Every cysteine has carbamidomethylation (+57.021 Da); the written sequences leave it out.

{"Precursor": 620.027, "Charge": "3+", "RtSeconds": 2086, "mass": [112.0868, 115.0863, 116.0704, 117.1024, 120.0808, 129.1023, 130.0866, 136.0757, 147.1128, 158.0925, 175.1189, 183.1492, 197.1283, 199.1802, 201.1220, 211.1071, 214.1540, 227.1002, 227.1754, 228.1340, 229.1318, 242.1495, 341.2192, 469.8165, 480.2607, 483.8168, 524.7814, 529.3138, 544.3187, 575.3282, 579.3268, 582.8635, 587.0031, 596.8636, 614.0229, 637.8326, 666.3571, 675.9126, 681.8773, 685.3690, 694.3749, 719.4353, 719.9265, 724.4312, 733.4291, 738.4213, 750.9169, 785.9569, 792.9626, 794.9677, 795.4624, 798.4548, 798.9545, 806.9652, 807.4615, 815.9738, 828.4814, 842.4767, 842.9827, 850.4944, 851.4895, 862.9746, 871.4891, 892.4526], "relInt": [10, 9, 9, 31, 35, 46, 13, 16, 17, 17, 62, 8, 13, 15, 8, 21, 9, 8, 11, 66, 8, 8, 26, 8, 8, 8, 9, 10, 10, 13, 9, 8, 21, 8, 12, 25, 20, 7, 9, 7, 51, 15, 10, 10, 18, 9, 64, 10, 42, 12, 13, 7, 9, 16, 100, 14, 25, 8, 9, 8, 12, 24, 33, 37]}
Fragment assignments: 175.1189 [y1 +R]; 480.2607 [y4 +SFA]; 579.3268 [y5 +V]; 666.3571 [y6 +S]; 892.4526 [y8 +PE]; 524.7814 [y9^2+ +R]; 815.9738 [y14^2+]; 544.3187 [y14^3+]; 587.0031 [y15^3+ +Q]; 228.1340 [b2 +VQ]; 341.2192 [b3 +L]; 483.8168 [b8^2+]; 596.8636 [b10^2+ +PE]; 733.4291 [b13^2+ +SVS]; 806.9652 [b14^2+ +F]; 842.4767 [b15^2+ +A]; 158.0925 [y1-NH3]; 229.1318 [y2-NH3]; 637.8326 [y11-NH3^2+]; 694.3749 [y12-NH3^2+]; 750.9169 [y13-NH3^2+]; 807.4615 [y14-NH3^2+]; 871.4891 [y15-NH3^2+]; 211.1071 [b2-NH3]; 724.4312 [b13-H2O^2+]; 798.4548 [b14-NH3^2+]; 614.0229 [precursor-H2O^3+]; 199.1802 [internal-LL-CO]; 201.1220 [internal-LS]; 214.1540 [internal-QL-CO]; 227.1754 [internal-LL]; 242.1495 [internal-QL]; 112.0868 [imm(R-NH3)]; 120.0808 [imm(F)]; 798.9545 [b14-NH3^2+ 13C]; 842.9827 [b15^2+ 13C]
Best match: VQLLLSRRPESVSFAR (0.99)
PTMs: none | Chemical formula: C82H140N26O23 | Theoretical neutral mass: 1857.0585 Da | Intensity explained: 66% | Backbone bonds with an ion: 11 of 15 | Measured neutral mass: 1857.059 Da | Order taken from the database: L4-R7, P9-E10

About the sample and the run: Conditions of this sample: run type: standard. Fragmentation was carried out by HCD. Sample: chemically synthesised peptides.